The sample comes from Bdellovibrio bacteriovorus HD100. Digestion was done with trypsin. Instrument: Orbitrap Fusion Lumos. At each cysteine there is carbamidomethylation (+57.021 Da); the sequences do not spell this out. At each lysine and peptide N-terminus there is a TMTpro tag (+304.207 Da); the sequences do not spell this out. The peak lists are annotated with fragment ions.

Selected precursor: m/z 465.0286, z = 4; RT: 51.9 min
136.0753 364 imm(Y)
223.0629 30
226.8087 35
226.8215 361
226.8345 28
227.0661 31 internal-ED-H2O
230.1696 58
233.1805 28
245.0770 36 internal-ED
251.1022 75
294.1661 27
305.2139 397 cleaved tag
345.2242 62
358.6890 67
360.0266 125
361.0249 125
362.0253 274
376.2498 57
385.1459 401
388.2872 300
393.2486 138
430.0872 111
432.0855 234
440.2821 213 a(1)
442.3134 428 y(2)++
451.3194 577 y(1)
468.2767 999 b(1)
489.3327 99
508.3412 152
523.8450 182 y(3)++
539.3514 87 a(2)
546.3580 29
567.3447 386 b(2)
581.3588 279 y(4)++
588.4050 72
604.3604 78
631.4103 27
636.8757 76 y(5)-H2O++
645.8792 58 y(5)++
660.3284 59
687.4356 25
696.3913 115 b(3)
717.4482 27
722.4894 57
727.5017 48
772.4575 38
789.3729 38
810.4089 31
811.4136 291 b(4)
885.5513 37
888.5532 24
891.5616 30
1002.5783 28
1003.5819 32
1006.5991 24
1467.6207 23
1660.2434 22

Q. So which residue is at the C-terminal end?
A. Lysine [K].

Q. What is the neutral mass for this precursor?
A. Take the m/z, subtract 1.00728, multiply what remains by 4, and you get 1856.085 Da.

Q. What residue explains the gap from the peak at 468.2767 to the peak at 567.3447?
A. Spacing 99.0680 -> valine (V), residue mass 99.0684.

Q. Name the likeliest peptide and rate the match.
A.
1. YVEDYKK	0.99

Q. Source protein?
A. High-potential iron-sulfur protein (Bd1802, Q6MM43), residues 67 to 73.

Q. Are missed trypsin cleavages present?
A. 1 missed, following K6.

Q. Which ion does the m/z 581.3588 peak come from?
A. m/z 581.3588 is y(4)++: the last 4 residues (DYKK), charge 2+.

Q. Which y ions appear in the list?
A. y1, y2, y3, y4 and y5.